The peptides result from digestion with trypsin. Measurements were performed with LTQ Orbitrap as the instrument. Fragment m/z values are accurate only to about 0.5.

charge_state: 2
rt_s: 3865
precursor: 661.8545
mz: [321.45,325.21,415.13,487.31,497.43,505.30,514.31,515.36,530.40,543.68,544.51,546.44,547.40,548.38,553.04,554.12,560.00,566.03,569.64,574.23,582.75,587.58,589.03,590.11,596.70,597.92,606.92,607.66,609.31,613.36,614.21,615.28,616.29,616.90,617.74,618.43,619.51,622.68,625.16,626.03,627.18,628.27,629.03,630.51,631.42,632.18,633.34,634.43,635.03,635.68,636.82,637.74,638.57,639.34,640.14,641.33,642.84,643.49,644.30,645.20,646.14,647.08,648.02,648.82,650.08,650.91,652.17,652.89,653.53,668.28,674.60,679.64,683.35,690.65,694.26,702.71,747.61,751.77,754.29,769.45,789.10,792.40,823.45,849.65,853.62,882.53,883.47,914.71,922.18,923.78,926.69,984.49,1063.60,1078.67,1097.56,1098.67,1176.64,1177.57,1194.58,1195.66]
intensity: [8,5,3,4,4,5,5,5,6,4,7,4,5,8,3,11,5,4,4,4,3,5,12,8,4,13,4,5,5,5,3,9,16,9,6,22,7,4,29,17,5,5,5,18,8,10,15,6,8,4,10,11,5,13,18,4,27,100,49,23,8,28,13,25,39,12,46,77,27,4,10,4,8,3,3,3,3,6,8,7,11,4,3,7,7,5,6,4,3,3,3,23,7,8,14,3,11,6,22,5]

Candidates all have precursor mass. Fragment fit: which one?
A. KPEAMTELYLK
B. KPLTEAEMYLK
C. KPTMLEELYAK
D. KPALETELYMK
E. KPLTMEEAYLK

Best fit: B
Matching b and y ions: 6 for A, 14 for B, 7 for C, 10 for D and 9 for E.

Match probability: 0.99
Peak annotations:
- 554.12: y4
- 589.03: b10++ or y10-H2O++
- 597.92: y10++
- 652.89: precursor-H2O++
- 683.35: y5
- 754.29: y6
- 769.45: b7
- 882.53: b8-H2O
- 984.49: y8
- 1063.60: b9
- 1097.56: y9
- 1098.67: y9 isotope
- 1176.64: b10
- 1194.58: y10
- 1195.66: y10 isotope